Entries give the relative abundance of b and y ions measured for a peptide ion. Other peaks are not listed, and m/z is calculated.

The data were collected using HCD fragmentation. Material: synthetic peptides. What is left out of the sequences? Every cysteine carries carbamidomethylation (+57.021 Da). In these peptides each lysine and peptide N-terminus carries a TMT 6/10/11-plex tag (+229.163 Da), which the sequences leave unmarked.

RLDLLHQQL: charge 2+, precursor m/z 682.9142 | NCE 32
• 553.338	100 = b7++
• 617.367	81 = b8++
• 489.308	54 = b6++
• 614.382	34 = b3+
• 977.609	34 = b6+
• 840.550	30 = b5+
• 525.278	22 = y4+
• 727.466	12 = b4+
• 388.219	10 = y3+
• 751.446	10 = y6+
• 1105.668	10 = b7+
• 386.271	6 = b1+
• 638.362	5 = y5+
• 260.160	4 = y2+
• 364.237	4 = b4++
• 420.779	4 = b5++
• 132.102	3 = y1+

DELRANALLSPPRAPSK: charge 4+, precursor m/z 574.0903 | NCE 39
• 560.361	100 = y3+
• 656.875	82 = b10++
• 591.364	75 = y9++
• 534.822	68 = y8++
• 607.374	68 = y15+++
• 474.240	67 = b2+
• 556.817	67 = b8++
• 631.398	52 = y4+
• 613.359	51 = b9++
• 491.306	46 = y7++
• 376.276	45 = y1+
• 345.197	44 = b1+
• 554.988	41 = b13+++
• 463.308	38 = y2+
• 500.275	36 = b7++
• 650.388	34 = y16+++
• 372.216	32 = b4++
• 280.684	25 = y3++
• 587.324	22 = b3+
• 683.424	22 = y11++
• 775.964	20 = y13++
• 464.756	17 = b6++
• 740.446	13 = y12++
• 442.779	11 = y6++
• 569.679	10 = y14+++
• 831.978	5 = b13++
• 1312.742	5 = b10+
• 327.873	4 = y7+++
• 578.667	4 = b14+++
• 705.401	4 = b11++
• 394.253	3 = y5++
• 753.927	3 = b12++
• 814.462	3 = b5+
• 1112.626	3 = b8+
• 407.735	2 = b5++
• 316.202	1 = y4++

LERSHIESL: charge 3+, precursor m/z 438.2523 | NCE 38
• 426.748	100 = b5++
• 547.811	29 = b7++
• 132.102	23 = y1+
• 483.290	17 = b6++
• 219.134	15 = y2+
• 110.071	14 = immonium H
• 358.219	9 = b4++
• 852.489	6 = b5+
• 314.703	5 = b3++
• 591.327	5 = b8++
• 472.297	4 = b2+
• 715.430	3 = b4+
• 343.254	2 = b1+
• 628.398	1 = b3+

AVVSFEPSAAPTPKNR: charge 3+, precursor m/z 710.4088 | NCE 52
• 301.207	100 = b1+
• 400.276	93 = b2+
• 586.376	58 = b4+
• 499.344	53 = b3+
• 175.119	16 = y1+
• 862.487	10 = b6+
• 733.445	9 = b5+
• 743.473	6 = y4+
• 289.162	4 = y2+
• 941.573	3 = y6+
• 145.085	2 = y2++
• 1012.610	1 = y7+
• 1267.732	1 = y10+

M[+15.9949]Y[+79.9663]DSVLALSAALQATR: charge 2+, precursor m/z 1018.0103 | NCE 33
• 1300.758	100 = y13+
• 1001.574	78 = y10+
• 817.453	76 = y8+
• 735.262	57 = b3+
• 1114.658	56 = y11+
• 930.537	52 = y9+
• 175.119	48 = y1+
• 730.421	32 = y7+
• 1034.447	31 = b6+
• 475.262	30 = y4+
• 659.383	30 = y6+
• 588.346	26 = y5+
• 377.206	25 = b1+
• 1105.484	24 = b7+
• 347.204	23 = y3+
• 921.363	20 = b5+
• 1218.568	18 = b8+
• 276.167	14 = y2+
• 1213.726	14 = y12+
• 1415.785	11 = y14+
• 1658.815	11 = y15+
• 822.294	10 = b4+
• 1447.674	8 = b11+
• 1560.758	5 = b12+
• 620.235	4 = b2+
• 1860.902	4 = b15+

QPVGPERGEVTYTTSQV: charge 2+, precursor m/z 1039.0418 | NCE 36
• 358.229	100 = b1+
• 1719.855	16 = y16+
• 554.350	14 = b3+
• 822.433	12 = b13++
• 590.320	9 = b9++
• 771.909	8 = b12++
• 872.957	8 = b14++
• 916.473	8 = b15++
• 980.502	8 = b16++
• 611.371	7 = b4+
• 690.378	7 = b11++
• 246.145	6 = y2+
• 455.282	6 = b2+
• 1523.734	5 = y14+
• 333.177	4 = y3+
• 837.467	4 = b6+
• 639.854	3 = b10++
• 1179.632	3 = b9+
• 1240.617	3 = y11+
• 898.452	2 = y8+
• 1278.700	2 = b10+
• 1379.748	2 = b11+
• 1466.712	2 = y13+
• 1542.811	2 = b12+
• 434.225	1 = y4+
• 993.568	1 = b7+
• 1622.802	1 = y15+
• 1643.859	1 = b13+

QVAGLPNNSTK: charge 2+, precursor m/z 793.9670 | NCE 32
• 889.494	100 = y6+
• 698.440	63 = b5+
• 358.229	44 = b1+
• 585.356	40 = b4+
• 457.297	32 = b2+
• 528.334	25 = b3+
• 1130.637	25 = y9+
• 1059.600	22 = y8+
• 1229.705	20 = y10+
• 376.276	18 = y1+
• 477.323	10 = y2+
• 564.355	9 = y3+
• 678.398	7 = y4+
• 1002.578	7 = y7+
• 792.441	5 = y5+
• 445.251	4 = y6++
• 909.536	4 = b7+
• 1023.578	4 = b8+
• 1211.658	4 = b10+
• 1110.610	3 = b9+

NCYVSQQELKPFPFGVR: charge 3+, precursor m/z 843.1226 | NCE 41
• 504.244	100 = b2+
• 667.307	92 = b3+
• 175.119	89 = y1+
• 819.451	89 = y7+
• 344.213	57 = b1+
• 766.376	57 = b4+
• 575.330	49 = y5+
• 853.408	24 = b5+
• 981.466	17 = b6+
• 331.209	15 = y3+
• 1238.567	13 = b8+
• 854.958	12 = b10++
• 1109.525	12 = b7+
• 722.398	10 = y6+
• 1176.709	8 = y8+
• 478.277	7 = y4+
• 1289.793	7 = y9+
• 588.858	5 = y8++
• 1351.651	5 = b9+
• 274.187	4 = y2+
• 881.496	4 = y13++
• 1418.836	4 = y10+
• 1546.894	4 = y11+
• 1177.124	3 = b16++
• 1761.985	2 = y13+

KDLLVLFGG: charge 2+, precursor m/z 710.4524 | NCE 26
• 570.891	100 = b6++
• 644.426	70 = b7++
• 514.349	47 = b5++
• 672.936	25 = b8++
• 464.815	15 = b4++
• 1027.692	15 = b5+
• 1140.776	11 = b6+
• 928.623	8 = b4+
• 280.129	7 = y3+
• 702.455	6 = b2+
• 393.213	4 = y4+
• 815.539	2 = b3+
• 492.282	1 = y5+
• 718.450	1 = y7+

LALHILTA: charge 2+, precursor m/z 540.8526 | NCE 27
• 389.263	100 = b5++
• 332.721	82 = b4++
• 445.805	67 = b6++
• 496.329	34 = b7++
• 664.434	24 = b4+
• 527.375	9 = b3+
• 777.518	9 = b5+
• 191.103	6 = y2+
• 304.187	5 = y3+
• 417.271	2 = y4+
• 890.602	2 = b6+
• 554.330	1 = y5+

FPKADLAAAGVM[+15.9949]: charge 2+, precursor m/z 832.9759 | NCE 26
• 750.453	100 = b11++
• 700.919	53 = b10++
• 672.408	38 = b9++
• 636.889	24 = b8++
• 166.053	12 = y1+
• 377.239	12 = b1+
• 601.371	12 = b7++
• 1272.772	12 = b8+
• 1343.809	11 = b9+
• 1017.613	9 = b5+
• 1201.734	9 = b7+
• 1288.713	9 = y11+
• 393.180	7 = y4+
• 265.122	6 = y2+
• 322.143	6 = y3+
• 1400.830	6 = b10+
• 464.217	4 = y5+
• 565.852	4 = b6++
• 648.339	4 = y7+
• 1130.697	4 = b6+
• 1499.899	4 = b11+
• 535.254	2 = y6+
• 644.860	2 = y11++
• 831.549	2 = b3+
• 902.586	1 = b4+